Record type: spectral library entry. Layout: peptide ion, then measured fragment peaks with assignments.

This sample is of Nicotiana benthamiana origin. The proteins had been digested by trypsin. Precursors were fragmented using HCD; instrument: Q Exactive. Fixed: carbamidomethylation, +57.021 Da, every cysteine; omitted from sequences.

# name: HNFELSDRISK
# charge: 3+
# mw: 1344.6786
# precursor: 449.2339
1. 173.055|112
2. 175.118|400
3. 190.083|194
4. 197.128|101
5. 207.087|222
6. 215.139|189 (int. EL-CO)
7. 226.118|82
8. 233.165|282
9. 234.123|250 (int. NF-CO)
10. 234.144|166 (y2)
11. 235.082|139 (b2-NH3)
12. 235.119|139
13. 243.133|88 (int. EL)
14. 249.123|105 (int. FE-CO)
15. 252.108|753 (b2)
16. 252.168|108 (y4++)
17. 261.159|105
18. 262.119|197 (int. NF)
19. 277.118|136 (int. FE)
20. 320.122|86
21. 353.196|127 (y6++)
22. 360.197|101
23. 381.167|281 (b3-H2O)
24. 391.161|171 (int. NFE)
25. 399.176|496 (b3)
26. 409.742|165 (y7++)
27. 428.549|89
28. 439.205|110
29. 439.703|118
30. 443.229|144 (precursor-H2O+++)
31. 459.264|94
32. 472.246|90 (int. LSDR)
33. 500.233|316 (b8++)
34. 503.327|159 (y4)
35. 506.239|164
36. 511.194|86 (b4-NH3)
37. 528.218|813 (b4)
38. 547.792|145 (y9++)
39. 552.791|96
40. 559.285|94
41. 577.295|196
42. 587.329|296
43. 591.293|95 (b10-H2O++)
44. 600.296|149 (b10++)
45. 600.790|97
46. 604.816|148 (y10++)
47. 609.300|214
48. 618.358|234 (y5)
49. 641.300|88 (b5)
50. 653.311|158
51. 663.321|131
52. 684.373|106
53. 687.378|253 (y6-H2O)
54. 688.362|209 (y6-NH3)
55. 690.377|88
56. 705.388|1000 (y6)
57. 733.352|114
58. 783.354|130
59. 790.420|150
60. 800.462|107 (y7-H2O)
61. 801.443|108 (y7-NH3)
62. 818.473|560 (y7)
63. 929.503|98 (y8-H2O)
64. 947.505|298 (y8)
P(correct): 99%